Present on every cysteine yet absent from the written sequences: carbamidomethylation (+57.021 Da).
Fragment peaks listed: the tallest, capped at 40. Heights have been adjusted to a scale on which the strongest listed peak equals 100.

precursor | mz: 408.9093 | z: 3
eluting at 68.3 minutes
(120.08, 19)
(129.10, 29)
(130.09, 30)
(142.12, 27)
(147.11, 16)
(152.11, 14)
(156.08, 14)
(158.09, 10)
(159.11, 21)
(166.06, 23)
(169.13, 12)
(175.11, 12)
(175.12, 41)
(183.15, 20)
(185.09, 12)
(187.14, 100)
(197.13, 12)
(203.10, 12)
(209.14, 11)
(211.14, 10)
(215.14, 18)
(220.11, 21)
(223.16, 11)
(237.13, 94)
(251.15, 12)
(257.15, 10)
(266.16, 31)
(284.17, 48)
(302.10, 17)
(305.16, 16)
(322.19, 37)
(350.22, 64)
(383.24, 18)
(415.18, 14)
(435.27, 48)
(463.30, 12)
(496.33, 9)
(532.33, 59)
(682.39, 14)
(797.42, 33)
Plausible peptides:
  VHILETPLFR: 0.99
Modifications: none
Calculated mass: 1223.7026 Da
Cleavages seen: 7 of 9
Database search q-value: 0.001
Protein: DNA topoisomerase (ATP-hydrolyzing) (TDE_2245, Q73KH3)
Protein positions: 503-512
Taxon: Treponema denticola
Order not fixed by the main ion series: V1-H2, E5-T6
Fragment matches: 175.12 y1 | 322.19 y2 | 435.27 y3 | 532.33 y4 | 237.13 b2 | 350.22 b3 | 463.30 b4 | 158.09 y1-NH3 | 305.16 y2-NH3 | 209.14 a2 | 120.08 immonium F

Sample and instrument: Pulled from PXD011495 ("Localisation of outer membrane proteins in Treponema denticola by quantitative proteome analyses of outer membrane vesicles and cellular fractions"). Sample organism: Treponema denticola ATCC 35405. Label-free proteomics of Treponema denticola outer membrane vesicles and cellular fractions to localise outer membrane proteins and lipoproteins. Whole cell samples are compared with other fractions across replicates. Recorded for this sample: strain: ATCC 35405. The enzyme used for digestion was trypsin. Mass spectrometer Q Exactive, fragmentation HCD.